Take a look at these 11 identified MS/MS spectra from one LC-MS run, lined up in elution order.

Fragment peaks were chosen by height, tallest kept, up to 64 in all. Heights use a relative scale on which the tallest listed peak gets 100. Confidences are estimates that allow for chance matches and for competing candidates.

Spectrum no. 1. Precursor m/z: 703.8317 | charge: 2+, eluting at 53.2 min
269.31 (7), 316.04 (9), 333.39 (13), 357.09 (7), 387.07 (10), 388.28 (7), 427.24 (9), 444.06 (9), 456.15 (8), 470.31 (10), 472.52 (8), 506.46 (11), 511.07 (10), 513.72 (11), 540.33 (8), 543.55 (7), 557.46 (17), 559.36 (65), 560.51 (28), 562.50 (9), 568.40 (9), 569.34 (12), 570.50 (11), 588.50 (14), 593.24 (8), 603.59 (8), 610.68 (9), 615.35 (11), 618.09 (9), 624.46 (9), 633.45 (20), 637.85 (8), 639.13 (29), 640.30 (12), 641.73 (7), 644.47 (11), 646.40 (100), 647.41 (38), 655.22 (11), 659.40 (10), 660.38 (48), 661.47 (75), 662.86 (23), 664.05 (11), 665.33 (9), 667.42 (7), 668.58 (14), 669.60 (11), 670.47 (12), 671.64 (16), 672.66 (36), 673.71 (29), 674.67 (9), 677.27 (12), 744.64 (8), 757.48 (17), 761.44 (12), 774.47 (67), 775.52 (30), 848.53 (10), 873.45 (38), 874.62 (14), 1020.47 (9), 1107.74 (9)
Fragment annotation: 333.39 -> y3, 559.36 -> y5, 646.40 -> y6, 774.47 -> y7, 873.45 -> y8, 1020.47 -> y9, 511.07 -> y9 2+, 633.45 -> b6, 761.44 -> b7, 848.53 -> b8, 615.35 -> b6-H2O, 560.51 -> y5 M+1, 647.41 -> y6 M+1, 775.52 -> y7 M+1, 874.62 -> y8 M+1
Interpretation: LGESM(+15.99)VQSPEGTR [99%]

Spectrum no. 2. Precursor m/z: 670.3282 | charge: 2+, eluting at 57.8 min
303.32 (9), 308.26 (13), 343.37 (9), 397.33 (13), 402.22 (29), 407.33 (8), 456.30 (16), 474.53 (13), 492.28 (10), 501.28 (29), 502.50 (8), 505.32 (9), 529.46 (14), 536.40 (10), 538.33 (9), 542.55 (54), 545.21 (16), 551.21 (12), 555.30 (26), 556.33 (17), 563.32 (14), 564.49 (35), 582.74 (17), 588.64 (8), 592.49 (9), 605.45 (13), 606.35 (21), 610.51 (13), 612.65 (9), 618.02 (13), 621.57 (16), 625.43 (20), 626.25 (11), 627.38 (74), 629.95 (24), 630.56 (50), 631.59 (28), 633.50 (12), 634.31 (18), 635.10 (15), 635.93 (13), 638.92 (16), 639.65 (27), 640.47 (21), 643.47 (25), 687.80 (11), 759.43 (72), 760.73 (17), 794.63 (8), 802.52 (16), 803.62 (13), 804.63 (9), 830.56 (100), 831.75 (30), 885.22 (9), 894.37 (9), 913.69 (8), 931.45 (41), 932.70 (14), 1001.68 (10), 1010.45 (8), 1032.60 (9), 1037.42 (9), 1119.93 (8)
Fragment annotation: 303.32 -> y2, 402.22 -> y3, 501.28 -> y4, 630.56 -> y5, 759.43 -> y6, 830.56 -> y7, 931.45 -> y8, 1032.60 -> y9, 308.26 -> b3, 1037.42 -> b10, 492.28 -> b5-H2O, 563.32 -> b6-H2O, 831.75 -> y7 M+1
Interpretation: YGSTTAEEVVQR [99%]

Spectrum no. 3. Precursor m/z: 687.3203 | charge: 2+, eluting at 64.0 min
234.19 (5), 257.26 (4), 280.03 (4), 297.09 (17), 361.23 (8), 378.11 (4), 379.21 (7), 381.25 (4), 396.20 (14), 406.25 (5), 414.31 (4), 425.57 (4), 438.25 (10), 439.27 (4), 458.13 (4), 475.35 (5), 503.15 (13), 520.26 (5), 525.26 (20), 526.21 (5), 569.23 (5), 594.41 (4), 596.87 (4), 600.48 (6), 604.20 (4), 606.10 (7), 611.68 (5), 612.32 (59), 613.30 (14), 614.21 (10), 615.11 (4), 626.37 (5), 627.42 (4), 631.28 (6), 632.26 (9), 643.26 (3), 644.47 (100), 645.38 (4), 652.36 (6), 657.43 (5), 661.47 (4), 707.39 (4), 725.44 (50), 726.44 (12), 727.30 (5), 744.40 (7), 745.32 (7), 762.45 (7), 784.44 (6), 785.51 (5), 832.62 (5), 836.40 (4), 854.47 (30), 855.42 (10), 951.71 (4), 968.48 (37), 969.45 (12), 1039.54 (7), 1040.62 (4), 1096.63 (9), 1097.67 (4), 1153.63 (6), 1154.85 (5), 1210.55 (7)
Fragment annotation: 234.19 -> y2, 381.25 -> y3, 438.25 -> y4, 525.26 -> y5, 612.32 -> y6, 725.44 -> y7, 854.47 -> y8, 968.48 -> y9, 1039.54 -> y10, 1096.63 -> y11, 1153.63 -> y12, 406.25 -> b5, 520.26 -> b6, 762.45 -> b8, 594.41 -> y6-H2O, 707.39 -> y7-H2O, 836.40 -> y8-H2O, 503.15 -> b6-NH3, 631.28 -> b7-H2O, 632.26 -> b7-NH3, 744.40 -> b8-H2O, 378.11 -> a5, 526.21 -> y5 M+1, 613.30 -> y6 M+1, 726.44 -> y7 M+1, 855.42 -> y8 M+1, 969.45 -> y9 M+1, 1040.62 -> y10 M+1, 1097.67 -> y11 M+1
Interpretation: YGGGANELSSGFSK [95%]

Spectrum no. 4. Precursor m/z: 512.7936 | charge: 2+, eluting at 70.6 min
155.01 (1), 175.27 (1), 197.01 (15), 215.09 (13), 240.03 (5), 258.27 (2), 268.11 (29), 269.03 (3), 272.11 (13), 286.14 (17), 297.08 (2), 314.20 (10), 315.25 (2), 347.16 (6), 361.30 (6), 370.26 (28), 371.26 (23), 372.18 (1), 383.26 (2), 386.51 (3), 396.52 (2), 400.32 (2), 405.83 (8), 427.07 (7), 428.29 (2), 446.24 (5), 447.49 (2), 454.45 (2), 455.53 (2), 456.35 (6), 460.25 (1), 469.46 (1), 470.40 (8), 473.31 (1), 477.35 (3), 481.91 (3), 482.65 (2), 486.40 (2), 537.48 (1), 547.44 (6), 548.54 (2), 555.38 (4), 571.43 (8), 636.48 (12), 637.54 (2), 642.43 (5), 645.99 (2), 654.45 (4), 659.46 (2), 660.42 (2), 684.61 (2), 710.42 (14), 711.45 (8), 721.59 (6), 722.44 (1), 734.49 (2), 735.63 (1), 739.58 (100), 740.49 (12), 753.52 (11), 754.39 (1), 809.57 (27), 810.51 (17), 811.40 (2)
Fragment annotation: 272.11 -> y2, 371.26 -> y3, 470.40 -> y4, 571.43 -> y5, 642.43 -> y6, 739.58 -> y7, 370.26 -> y7 2+, 810.51 -> y8, 405.83 -> y8 2+, 456.35 -> y9 2+, 215.09 -> b2, 286.14 -> b3, 555.38 -> b6, 654.45 -> b7, 753.52 -> b8, 721.59 -> y7-H2O, 197.01 -> b2-H2O, 268.11 -> b3-H2O, 372.18 -> y3 M+1, 740.49 -> y7 M+1, 754.39 -> b8 M+1, 811.40 -> y8 M+1
Interpretation: (+42.01)-ATAPATVVPR [99%]

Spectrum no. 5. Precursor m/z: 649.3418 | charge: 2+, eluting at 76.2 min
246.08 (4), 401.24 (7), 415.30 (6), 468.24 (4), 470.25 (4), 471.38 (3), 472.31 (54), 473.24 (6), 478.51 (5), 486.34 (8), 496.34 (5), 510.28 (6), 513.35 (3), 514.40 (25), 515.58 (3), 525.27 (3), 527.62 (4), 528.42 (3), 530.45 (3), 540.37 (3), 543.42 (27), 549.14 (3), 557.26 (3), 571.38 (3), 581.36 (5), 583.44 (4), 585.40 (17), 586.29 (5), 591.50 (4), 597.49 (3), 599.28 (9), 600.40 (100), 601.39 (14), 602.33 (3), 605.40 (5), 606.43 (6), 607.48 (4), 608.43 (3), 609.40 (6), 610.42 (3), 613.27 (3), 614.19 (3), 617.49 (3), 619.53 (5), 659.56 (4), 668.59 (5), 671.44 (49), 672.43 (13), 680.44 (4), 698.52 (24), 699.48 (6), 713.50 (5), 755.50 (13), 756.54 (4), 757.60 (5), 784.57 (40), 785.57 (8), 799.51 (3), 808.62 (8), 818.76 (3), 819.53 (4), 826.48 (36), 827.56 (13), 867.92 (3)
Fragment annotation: 472.31 -> y4, 543.42 -> y5, 600.40 -> y6, 671.44 -> y7, 784.57 -> y8, 415.30 -> b4, 514.40 -> b5, 698.52 -> b7, 755.50 -> b8, 826.48 -> b9, 496.34 -> b5-H2O, 609.40 -> b6-H2O, 680.44 -> b7-H2O, 808.62 -> b9-H2O, 486.34 -> a5, 473.24 -> y4 M+1, 515.58 -> b5 M+1, 601.39 -> y6 M+1, 672.43 -> y7 M+1, 699.48 -> b7 M+1, 756.54 -> b8 M+1, 785.57 -> y8 M+1, 827.56 -> b9 M+1
Interpretation: AIDDVLAGAPEAR [99%]

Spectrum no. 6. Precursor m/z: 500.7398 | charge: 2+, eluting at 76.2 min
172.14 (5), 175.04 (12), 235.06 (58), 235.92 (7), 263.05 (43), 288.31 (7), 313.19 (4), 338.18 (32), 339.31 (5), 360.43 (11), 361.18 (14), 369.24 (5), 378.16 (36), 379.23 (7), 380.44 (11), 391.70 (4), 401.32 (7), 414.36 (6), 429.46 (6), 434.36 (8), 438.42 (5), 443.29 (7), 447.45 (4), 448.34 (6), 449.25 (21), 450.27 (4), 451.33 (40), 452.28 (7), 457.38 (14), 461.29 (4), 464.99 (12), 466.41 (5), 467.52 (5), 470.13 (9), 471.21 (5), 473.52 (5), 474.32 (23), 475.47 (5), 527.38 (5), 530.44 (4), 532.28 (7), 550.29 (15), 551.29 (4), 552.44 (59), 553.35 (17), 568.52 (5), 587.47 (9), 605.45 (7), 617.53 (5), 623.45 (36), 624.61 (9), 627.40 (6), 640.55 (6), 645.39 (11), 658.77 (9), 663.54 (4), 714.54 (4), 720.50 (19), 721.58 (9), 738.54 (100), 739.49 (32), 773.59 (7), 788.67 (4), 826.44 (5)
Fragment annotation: 175.04 -> y1, 338.18 -> y2, 451.33 -> y3, 623.45 -> y5, 738.54 -> y6, 263.05 -> b2, 378.16 -> b3, 550.29 -> b5, 826.44 -> b7, 434.36 -> y3-NH3, 532.28 -> b5-H2O, 645.39 -> b6-H2O, 235.06 -> a2, 379.23 -> b3 M+1, 452.28 -> y3 M+1, 551.29 -> b5 M+1, 624.61 -> y5 M+1, 739.49 -> y6 M+1
Interpretation: VYDDGLYR [95%]

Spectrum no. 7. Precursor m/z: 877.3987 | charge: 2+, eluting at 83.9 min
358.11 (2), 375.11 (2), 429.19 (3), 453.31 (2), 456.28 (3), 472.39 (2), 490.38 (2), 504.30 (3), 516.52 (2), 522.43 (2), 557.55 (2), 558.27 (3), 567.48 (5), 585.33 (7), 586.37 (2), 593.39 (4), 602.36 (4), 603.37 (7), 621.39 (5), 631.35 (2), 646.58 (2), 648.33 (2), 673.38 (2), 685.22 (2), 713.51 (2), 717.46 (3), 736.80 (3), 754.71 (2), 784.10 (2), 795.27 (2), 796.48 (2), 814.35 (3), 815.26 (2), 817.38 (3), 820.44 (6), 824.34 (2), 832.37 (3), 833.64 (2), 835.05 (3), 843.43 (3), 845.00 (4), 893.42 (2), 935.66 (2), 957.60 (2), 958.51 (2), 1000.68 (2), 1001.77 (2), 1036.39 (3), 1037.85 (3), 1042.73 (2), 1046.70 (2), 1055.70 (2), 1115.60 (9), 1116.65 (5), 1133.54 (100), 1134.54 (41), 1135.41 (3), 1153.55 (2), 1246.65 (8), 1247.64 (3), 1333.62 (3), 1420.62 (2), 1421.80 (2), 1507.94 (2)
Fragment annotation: 602.36 -> y5, 673.38 -> y6, 820.44 -> y7, 1133.54 -> y10, 567.48 -> y10 2+, 1246.65 -> y11, 1333.62 -> y12, 1420.62 -> y13, 621.39 -> b6, 585.33 -> y5-NH3, 1115.60 -> y10-H2O, 490.38 -> b5-H2O, 603.37 -> b6-H2O, 593.39 -> a6, 586.37 -> y5-NH3 M+1, 1116.65 -> y10-H2O M+1, 1134.54 -> y10 M+1, 1247.64 -> y11 M+1, 1421.80 -> y13 M+1
Interpretation: VFSSSLPTDFATEDHT [99%]

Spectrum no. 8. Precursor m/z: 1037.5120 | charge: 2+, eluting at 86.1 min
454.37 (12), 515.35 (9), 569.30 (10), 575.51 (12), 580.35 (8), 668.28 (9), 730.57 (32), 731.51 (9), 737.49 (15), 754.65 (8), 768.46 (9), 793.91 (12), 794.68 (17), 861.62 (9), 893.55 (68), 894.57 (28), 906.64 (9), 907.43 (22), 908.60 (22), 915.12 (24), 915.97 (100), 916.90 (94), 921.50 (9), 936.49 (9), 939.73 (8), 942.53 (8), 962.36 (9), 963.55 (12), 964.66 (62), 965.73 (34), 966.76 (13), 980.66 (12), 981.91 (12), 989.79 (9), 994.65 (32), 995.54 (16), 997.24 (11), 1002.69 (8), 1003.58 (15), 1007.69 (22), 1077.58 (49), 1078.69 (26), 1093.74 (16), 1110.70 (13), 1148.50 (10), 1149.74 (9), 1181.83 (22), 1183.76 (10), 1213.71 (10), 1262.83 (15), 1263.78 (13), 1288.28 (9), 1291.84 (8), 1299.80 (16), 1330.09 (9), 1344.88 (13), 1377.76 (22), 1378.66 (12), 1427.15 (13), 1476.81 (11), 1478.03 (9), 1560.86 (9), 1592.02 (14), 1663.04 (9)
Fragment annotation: 515.35 -> y4, 730.57 -> y6, 893.55 -> y7, 964.66 -> y8, 1077.58 -> y9, 1262.83 -> y11, 1377.76 -> y12, 1476.81 -> y13, 1592.02 -> y14, 1663.04 -> y15, 915.97 -> y17 2+, 1110.70 -> b11, 1181.83 -> b12, 1344.88 -> b13, 580.35 -> b6-H2O, 908.60 -> b9-H2O, 1093.74 -> b11-NH3, 980.66 -> y18 2+ or b10-NH3, 731.51 -> y6 M+1, 894.57 -> y7 M+1, 965.73 -> y8 M+1, 1078.69 -> y9 M+1, 1263.78 -> y11 M+1, 1378.66 -> y12 M+1
Interpretation: NEPAADVDNALAYNTNLIR [99%]

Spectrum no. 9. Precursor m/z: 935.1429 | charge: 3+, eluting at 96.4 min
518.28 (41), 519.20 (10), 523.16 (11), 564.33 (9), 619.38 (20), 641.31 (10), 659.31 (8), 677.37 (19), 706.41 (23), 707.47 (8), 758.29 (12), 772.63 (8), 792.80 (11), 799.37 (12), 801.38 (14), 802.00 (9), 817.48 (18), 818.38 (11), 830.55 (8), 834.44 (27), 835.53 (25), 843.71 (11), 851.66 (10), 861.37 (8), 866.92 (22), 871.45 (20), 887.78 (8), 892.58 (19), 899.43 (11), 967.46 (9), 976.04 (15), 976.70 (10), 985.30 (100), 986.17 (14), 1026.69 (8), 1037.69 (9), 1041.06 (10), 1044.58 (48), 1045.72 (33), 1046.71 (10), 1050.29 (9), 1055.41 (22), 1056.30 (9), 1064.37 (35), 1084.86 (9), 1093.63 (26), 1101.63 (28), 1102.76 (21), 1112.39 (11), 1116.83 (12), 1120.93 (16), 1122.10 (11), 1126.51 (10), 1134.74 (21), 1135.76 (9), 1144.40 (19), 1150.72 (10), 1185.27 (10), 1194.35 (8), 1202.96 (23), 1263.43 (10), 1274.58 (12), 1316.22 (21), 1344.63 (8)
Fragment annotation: 518.28 -> y4, 619.38 -> y5, 706.41 -> y6, 834.44 -> y7, 1044.58 -> y9, 1101.63 -> y10, 985.30 -> y19 2+, 1064.37 -> y21 2+, 1120.93 -> y22 2+, 1194.35 -> y23 2+, 564.33 -> b5, 677.37 -> b6, 1274.58 -> b12, 801.38 -> b16 2+, 659.31 -> b6-H2O, 1134.74 -> b23-H2O 2+, 817.48 -> y7-NH3 or b8-H2O, 519.20 -> y4 M+1, 707.47 -> y6 M+1, 1045.72 -> y9 M+1, 1102.76 -> y10 M+1
Interpretation: TSPMFLGTPDNLGAQATGPIQSTPFVR [90%]

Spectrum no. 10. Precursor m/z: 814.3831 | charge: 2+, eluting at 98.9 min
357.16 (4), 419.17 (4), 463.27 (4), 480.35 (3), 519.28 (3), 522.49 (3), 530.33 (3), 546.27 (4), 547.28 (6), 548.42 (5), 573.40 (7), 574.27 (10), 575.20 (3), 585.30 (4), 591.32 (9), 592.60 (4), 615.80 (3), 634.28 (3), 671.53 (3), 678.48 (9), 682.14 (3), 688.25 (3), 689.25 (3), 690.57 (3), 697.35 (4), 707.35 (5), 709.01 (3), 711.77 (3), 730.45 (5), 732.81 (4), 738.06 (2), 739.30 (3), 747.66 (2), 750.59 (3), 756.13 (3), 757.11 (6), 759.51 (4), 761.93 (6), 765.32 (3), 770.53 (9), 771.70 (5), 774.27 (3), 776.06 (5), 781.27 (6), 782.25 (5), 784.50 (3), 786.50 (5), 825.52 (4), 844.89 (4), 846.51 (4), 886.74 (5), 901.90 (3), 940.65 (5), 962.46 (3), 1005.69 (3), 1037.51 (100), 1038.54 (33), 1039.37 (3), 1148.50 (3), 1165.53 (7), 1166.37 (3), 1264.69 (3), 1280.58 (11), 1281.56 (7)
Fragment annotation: 419.17 -> y3, 547.28 -> y4, 678.48 -> y5, 825.52 -> y6, 1037.51 -> y8, 519.28 -> y8 2+, 1165.53 -> y9, 1280.58 -> y10, 697.35 -> y11 2+, 463.27 -> b4, 591.32 -> b5, 688.25 -> b6, 530.33 -> y4-NH3, 1148.50 -> y9-NH3, 574.27 -> b5-NH3, 575.20 -> b5-NH3 M+1, 1038.54 -> y8 M+1, 1166.37 -> y9 M+1, 1281.56 -> y10 M+1
Interpretation: AYLDQPDFMQMLR [99%]

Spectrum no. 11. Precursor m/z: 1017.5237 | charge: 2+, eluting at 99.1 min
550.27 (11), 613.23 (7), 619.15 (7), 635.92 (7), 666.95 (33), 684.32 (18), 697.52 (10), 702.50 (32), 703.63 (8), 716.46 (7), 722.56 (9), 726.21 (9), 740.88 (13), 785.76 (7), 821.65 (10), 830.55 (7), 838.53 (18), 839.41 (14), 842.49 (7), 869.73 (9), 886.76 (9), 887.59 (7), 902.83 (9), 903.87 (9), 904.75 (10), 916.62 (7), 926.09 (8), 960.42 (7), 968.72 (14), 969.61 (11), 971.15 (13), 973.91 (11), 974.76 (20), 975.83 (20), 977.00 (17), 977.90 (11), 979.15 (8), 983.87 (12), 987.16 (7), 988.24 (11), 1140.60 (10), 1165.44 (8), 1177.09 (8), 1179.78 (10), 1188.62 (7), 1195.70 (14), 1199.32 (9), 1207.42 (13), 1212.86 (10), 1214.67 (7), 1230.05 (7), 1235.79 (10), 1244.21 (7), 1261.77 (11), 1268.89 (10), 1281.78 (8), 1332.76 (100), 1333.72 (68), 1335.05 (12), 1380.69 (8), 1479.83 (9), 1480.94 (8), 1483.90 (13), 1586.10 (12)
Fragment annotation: 869.73 -> y7, 968.72 -> y8, 1235.79 -> y11, 1332.76 -> y12, 666.95 -> y12 2+, 1479.83 -> y13, 838.53 -> y15 2+, 702.50 -> b7, 684.32 -> b7-H2O, 703.63 -> b7 M+1, 1333.72 -> y12 M+1, 1480.94 -> y13 M+1
Interpretation: AATDPVFPPGIVDVYGIM(+15.99)R [90%]

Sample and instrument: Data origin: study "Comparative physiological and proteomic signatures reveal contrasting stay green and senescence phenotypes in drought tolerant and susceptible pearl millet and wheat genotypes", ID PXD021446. The study covers Triticum aestivum and [Pennisetum] glaucum subsp. monodii. Conditions of this sample: extract: total protein, SDS-PAGE pre-fractionated, in-gel tryptic digest. Cleavage enzyme: trypsin. Data were collected with CID fragmentation on LTQ Orbitrap Elite. Low-resolution MS/MS; allow 0.5 m/z on fragment masses.